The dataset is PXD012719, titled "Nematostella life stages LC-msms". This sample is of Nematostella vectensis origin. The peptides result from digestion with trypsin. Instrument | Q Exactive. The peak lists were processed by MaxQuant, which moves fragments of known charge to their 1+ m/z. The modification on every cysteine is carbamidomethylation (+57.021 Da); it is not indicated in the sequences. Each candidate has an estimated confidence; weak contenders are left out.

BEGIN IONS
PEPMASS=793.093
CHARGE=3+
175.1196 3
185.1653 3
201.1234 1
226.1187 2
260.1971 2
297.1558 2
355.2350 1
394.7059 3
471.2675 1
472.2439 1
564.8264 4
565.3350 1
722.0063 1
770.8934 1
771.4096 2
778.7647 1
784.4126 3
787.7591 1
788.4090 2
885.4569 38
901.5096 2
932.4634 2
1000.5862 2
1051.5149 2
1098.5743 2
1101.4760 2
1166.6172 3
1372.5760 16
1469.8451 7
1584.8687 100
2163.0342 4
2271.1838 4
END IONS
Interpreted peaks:
175.12 → y1 +R
471.27 → y5
788.41 → y8 +PGY
394.71 → y8++
885.46 → y9 +P
1098.57 → y12 +GGV
355.24 → b3 +QIL
1166.62 → b14
226.12 → int. PAG
297.16 → int. PAGA
Putative peptide: QILLGPSAASGGGGIGGVPPGYPAGAR
How sure: 0.90
PTMs: none
Molecular formula: C105H169N31O32
Theoretical neutral mass: 2376.2550 Da
Matched intensity: 26%
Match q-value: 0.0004